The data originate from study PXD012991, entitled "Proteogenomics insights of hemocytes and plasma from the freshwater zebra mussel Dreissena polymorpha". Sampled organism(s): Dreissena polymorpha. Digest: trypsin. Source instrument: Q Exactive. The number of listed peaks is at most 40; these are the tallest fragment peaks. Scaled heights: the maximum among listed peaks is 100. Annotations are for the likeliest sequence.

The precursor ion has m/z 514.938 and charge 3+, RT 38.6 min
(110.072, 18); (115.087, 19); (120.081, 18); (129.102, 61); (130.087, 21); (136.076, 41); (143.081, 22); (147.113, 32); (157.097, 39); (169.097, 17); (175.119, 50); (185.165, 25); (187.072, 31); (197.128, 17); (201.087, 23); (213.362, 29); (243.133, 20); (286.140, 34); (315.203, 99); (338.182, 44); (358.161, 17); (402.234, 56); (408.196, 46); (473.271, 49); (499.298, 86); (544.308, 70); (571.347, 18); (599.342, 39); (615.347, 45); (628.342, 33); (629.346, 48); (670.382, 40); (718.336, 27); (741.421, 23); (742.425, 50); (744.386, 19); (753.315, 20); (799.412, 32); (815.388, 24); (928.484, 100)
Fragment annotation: y1-H2O = 129.10 | y1-NH3 = 130.09 | y1 = 147.11 | y3 = 315.20 | LDE internal = 358.16 | y4 = 402.23 | y5 = 473.27 | y6 = 544.31 | a5 = 571.35 | b5 = 599.34 | y7 = 615.35 | b6 = 670.38 | y8 = 744.39 | b7 = 799.41
Call: KLDEIAEEAAASPAK
Conf.: 99%
PTMs: none
Theoretical neutral mass: 1541.7937 Da
Cleavages seen: 9 of 14
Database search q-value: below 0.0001
Protein's organism: Dreissena polymorpha
Precursor neutral mass: 1541.792 Da
Stretches of unproven order: K1-I5, P13-A14